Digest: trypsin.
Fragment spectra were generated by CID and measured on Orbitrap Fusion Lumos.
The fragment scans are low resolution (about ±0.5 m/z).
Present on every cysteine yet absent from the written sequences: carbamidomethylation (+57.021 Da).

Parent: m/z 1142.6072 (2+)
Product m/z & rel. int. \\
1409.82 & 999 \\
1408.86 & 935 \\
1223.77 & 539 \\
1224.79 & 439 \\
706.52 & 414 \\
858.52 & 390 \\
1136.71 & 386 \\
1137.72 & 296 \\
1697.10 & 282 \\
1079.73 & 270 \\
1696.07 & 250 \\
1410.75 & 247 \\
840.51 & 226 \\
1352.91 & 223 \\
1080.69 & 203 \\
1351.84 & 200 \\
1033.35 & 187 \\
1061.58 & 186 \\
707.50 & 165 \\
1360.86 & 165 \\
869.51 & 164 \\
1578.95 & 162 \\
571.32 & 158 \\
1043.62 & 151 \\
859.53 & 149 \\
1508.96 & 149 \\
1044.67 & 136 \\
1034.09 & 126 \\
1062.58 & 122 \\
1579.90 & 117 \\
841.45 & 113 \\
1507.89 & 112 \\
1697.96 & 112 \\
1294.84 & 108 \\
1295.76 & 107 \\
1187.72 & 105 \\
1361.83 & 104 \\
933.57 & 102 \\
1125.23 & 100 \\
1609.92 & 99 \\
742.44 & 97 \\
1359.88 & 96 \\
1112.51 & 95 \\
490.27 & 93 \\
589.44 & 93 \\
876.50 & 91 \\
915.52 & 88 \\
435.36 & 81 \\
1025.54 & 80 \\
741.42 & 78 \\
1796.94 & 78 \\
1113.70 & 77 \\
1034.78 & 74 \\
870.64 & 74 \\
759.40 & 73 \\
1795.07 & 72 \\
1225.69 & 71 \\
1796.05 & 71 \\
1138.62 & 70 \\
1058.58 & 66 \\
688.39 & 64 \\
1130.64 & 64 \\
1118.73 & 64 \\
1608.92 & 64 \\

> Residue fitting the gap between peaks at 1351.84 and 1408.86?
They sit 57.02 apart, and that matches glycine (G) (residue mass 57.02).

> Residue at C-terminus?
Residue: arginine (R).

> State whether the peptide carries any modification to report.
Yes, the peptide is modified: oxidation on M3.

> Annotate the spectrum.
435.36: y3+
706.52: y6+
869.51: y7+
1079.73: y9+
1136.71: y10+
1223.77: y11+
1294.84: y12+
1351.84: y13+
1408.86: y14+
1507.89: y15+
1608.92: y16+
1696.07: y17+
1795.07: y18+
490.27: b5+
589.44: b6+
876.50: b9+
933.57: b10+
1061.58: b12+
1578.95: b17+
688.39: y6-H2O+
1118.73: y10-H2O+
571.32: b6-H2O+
759.40: b8-H2O+
858.52: b9-H2O+
915.52: b10-H2O+
1043.62: b12-H2O+
1130.64: b13-H2O+
1187.72: b14-H2O+
707.50: y6+ M+1
859.53: b9-H2O+ M+1
870.64: y7+ M+1
1062.58: b12+ M+1
1080.69: y9+ M+1
1137.72: y10+ M+1
1224.79: y11+ M+1
1295.76: y12+ M+1
1409.82: y14+ M+1
1579.90: b17+ M+1
1697.10: y17+ M+1
1796.05: y18+ M+1

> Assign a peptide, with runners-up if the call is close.
AGM[Oxidation]TLVSTVGGASGPLYGTLFLR
Reliability: 99%
Runners-up: none

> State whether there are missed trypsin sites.
None were missed.

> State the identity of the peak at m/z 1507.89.
At m/z 1507.89: y15+, corresponding to the last 15 residues (VGGASGPLYGTLFLR), charge 1+.